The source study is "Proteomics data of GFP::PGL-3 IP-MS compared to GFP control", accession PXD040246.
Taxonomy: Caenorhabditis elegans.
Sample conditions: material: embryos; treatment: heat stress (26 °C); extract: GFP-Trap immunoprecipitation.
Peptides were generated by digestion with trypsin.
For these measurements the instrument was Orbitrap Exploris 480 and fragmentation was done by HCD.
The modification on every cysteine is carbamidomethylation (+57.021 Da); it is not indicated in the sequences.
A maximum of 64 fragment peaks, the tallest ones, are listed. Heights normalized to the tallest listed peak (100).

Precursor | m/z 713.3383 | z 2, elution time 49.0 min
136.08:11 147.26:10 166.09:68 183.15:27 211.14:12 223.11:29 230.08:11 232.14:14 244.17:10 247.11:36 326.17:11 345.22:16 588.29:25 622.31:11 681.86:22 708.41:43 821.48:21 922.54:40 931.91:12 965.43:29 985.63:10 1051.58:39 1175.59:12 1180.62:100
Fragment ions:
244.17: y2
622.31: y5
965.43: y8
1175.59: y10
588.29: y10++
223.11: a2
326.17: int PLD
136.08: Y immonium
Assignment: SYPLDIDACFPK
Probability correct: 90%
Mods: only the fixed ones; Backbone bonds with an ion: 4 of 11; Protein: Putative tRNA (cytidine(32)/guanosine(34)-2'-O)-methyltransferase (R74.7, Q22031); Protein positions: 245-256; Organism: Caenorhabditis elegans; Order not shown by the fragments: S1-Y2, P3-L4, D5-D7, A8-F10, P11-K12